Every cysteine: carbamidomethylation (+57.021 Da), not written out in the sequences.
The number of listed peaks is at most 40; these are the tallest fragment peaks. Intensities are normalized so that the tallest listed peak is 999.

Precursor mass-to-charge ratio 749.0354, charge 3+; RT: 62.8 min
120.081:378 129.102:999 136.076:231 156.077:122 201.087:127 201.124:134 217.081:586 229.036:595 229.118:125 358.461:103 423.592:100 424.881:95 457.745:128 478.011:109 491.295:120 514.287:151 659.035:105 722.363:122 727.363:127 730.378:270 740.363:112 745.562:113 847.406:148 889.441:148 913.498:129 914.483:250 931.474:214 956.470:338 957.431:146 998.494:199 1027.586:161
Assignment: KDDTKAAALLLQNDNNADVES, 0.60
Labelled peaks: 217.081 y2-H2O; 457.745 b9++; 514.287 b10++; 730.378 b7; 914.483 b9; 956.470 b18++; 1027.586 b10

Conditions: Derived from Homo sapiens. Conditions of this sample: material: frontal cortex; clinical group: Alzheimer's disease. The proteins were cleaved with Lys-N. Fragmentation by HCD; spectra measured on Orbitrap Eclipse.